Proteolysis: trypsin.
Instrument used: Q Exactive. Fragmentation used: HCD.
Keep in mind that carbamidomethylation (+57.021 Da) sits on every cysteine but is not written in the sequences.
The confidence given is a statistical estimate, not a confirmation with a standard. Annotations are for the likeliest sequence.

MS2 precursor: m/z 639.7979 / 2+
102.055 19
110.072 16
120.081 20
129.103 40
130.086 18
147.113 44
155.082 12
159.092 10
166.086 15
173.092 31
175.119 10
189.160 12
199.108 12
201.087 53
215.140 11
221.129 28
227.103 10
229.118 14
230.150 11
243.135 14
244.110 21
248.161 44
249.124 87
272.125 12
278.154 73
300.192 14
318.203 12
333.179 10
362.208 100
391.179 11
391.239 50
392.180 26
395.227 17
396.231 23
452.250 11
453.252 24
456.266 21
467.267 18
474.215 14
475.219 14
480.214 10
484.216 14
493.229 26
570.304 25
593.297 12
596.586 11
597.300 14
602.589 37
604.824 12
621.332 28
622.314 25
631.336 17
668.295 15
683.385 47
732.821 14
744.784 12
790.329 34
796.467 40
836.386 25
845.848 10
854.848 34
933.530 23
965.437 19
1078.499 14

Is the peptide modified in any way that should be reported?
Yes. What should be reported: oxidation on M8.

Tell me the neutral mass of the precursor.
Multiplying (m/z − 1.00728) by 2 gives a neutral mass of 1277.581 Da.

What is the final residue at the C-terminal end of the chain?
Lysine [K].

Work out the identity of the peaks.
y1 +K 147.11, y3 +EG 333.18, y4 +M(ox) 480.21, y5 +L 593.30, y7 +NE 836.39, y8 +E 965.44, y9 +L 1078.50, b2 +AE 201.09, y1-H2O 129.10, y1-NH3 130.09, y8-H2O++ 474.22, b6-H2O 668.30, a2 173.09, E immonium 102.06

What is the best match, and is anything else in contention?
AELENELM(ox)EGK
Conf.: firm, 99%

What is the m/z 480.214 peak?
m/z 480.214 is labelled y4, which refers to the last 4 residues (MEGK), charge 1+.

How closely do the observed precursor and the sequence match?
The calculated m/z equals 639.7977; accordingly, the error equals +0.2 ppm.